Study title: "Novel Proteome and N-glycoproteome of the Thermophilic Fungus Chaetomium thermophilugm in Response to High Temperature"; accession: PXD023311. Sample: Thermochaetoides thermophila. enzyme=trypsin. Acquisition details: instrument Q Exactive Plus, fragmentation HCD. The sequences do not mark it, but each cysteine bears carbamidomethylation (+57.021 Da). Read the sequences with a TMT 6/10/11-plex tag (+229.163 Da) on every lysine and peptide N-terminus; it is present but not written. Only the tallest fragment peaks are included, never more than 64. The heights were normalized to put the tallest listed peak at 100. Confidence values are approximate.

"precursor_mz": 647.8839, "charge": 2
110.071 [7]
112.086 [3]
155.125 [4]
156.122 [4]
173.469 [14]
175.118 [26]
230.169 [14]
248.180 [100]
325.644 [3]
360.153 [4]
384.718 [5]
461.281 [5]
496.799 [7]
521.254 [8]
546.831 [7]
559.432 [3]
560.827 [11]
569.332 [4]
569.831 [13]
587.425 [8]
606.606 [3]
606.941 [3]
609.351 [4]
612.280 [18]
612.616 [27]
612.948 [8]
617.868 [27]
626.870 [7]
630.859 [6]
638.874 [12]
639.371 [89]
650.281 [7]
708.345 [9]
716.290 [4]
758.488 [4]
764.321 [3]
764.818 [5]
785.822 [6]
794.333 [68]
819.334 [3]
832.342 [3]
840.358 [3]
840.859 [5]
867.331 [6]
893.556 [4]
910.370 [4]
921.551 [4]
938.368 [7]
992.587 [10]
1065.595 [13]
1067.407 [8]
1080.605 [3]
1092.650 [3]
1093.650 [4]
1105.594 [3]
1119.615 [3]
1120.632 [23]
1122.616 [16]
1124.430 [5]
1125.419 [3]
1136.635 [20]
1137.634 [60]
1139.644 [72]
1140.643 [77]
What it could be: {"KGNYAQR": "strong, 90%"}
Modifications: only the fixed ones
Elemental formula: C51[13C]8H97N15[15N]2O15
Monoisotopic mass: 1293.7559 Da
Error: -2.1 ppm
Backbone bonds with an ion: 5 of 6
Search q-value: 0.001
From protein: Histone H2A (CTHT_0048200, G0SAY1)
Location: 38-44
Organism: Chaetomium thermophilum
Fragment annotation:
| m/z | ion |
|---|---|
| 175.118 | y1 +R |
| 708.345 | y6 |
| 587.425 | b1 +K |
| 758.488 | b3 +GN |
| 921.551 | b4 +Y |
| 461.281 | b4^2 |
| 992.587 | b5 +A |
| 496.799 | b5^2 |
| 560.827 | b6^2 +Q |
| 559.432 | a1 |
| 893.556 | a4 |
| 638.874 | parent-H2O^2 |
| 639.371 | parent-NH3^2 |
| 112.086 | imm R-NH3 |
| 230.169 | whole tag |